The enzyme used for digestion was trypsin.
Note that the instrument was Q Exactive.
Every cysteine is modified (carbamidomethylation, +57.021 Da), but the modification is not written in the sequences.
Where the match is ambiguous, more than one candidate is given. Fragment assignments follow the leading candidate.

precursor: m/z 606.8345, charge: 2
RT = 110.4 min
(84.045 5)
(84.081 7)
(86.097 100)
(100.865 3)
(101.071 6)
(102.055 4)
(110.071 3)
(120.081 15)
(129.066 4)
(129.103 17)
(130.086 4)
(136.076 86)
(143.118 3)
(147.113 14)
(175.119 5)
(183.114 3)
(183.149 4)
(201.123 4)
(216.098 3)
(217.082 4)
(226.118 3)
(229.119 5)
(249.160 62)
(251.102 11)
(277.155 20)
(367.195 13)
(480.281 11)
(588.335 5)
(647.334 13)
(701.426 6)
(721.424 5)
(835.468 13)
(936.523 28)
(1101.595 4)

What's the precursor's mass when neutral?
Using (m/z − 1.00728) × 2, the mass is 1211.654 Da.

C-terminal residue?
The residue is lysine (K).

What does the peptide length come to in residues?
Residues: 11.

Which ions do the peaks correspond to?
147.113 (y1), 367.195 (y3), 480.281 (y4), 721.424 (y7), 835.468 (y8), 936.523 (y9), 277.155 (b2), 129.103 (y1-H2O), 130.086 (y1-NH3), 249.160 (a2), 101.071 (internal GA-CO), 129.066 (internal GA), 216.098 (internal TN), 84.081 (immonium K-NH3), 86.097 (immonium L/I), 136.076 (immonium Y)

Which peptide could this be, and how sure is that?
LYTNGAILGYK
Confidence: 0.99

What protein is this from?
RL35A, ribosomal protein 35A 60S large ribosomal subunit (RL35A, B8C8U7, Thalassiosira pseudonana), residues 11 to 21.

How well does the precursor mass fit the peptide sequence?
Taking 606.8348 as the calculated m/z, the error equals -0.5 ppm.

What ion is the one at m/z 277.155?
The peak at m/z 277.155 comes from b2, that is, the first 2 residues (LY), charge 1+.

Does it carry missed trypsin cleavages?
It has none.